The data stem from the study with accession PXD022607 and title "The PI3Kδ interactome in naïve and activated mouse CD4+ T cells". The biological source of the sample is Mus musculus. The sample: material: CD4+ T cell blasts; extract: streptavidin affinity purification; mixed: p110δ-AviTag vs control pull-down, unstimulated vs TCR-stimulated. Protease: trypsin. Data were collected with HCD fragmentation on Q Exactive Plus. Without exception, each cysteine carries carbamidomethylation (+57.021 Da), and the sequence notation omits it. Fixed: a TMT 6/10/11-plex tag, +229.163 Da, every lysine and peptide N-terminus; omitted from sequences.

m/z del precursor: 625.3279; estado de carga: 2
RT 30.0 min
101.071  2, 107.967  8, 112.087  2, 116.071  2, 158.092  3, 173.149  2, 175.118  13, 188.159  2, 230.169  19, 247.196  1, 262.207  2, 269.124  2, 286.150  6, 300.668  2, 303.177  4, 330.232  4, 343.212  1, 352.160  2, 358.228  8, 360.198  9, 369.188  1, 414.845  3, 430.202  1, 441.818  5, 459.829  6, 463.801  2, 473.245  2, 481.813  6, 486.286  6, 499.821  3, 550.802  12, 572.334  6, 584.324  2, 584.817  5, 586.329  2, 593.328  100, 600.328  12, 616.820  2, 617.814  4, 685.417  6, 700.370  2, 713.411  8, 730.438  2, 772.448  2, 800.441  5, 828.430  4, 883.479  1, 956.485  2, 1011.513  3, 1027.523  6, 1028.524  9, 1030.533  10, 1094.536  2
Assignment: QQNISM(ox)QR (confident)
Modifications: oxidation on M6; Formula: C47[13C]4H89N16[15N]O17S; Taxon: Mus musculus; Measured neutral mass: 1248.641 Da; Order not fixed by the main ion series: none
Fragment matches: 593.328 (parent-CH4SO²⁺), 230.169 (intact tag), 175.118 (y1), 600.328 (b3), 358.228 (b1), 713.411 (b4), 286.150 (y2-NH3), 572.334 (a3), 486.286 (b2), 685.417 (a4), 800.441 (b5), 330.232 (a1), 303.177 (y2), 828.430 (y7-CH4SO), 158.092 (y1-NH3), 473.245 (y4-CH4SO), 112.087 (imm R-NH3), 616.820 (parent-NH3²⁺), 101.071 (imm Q), 269.124 (y4²⁺), 772.448 (a5), 700.370 (y6-CH4SO), 586.329 (y5-CH4SO), 883.479 (b6-CH4SO)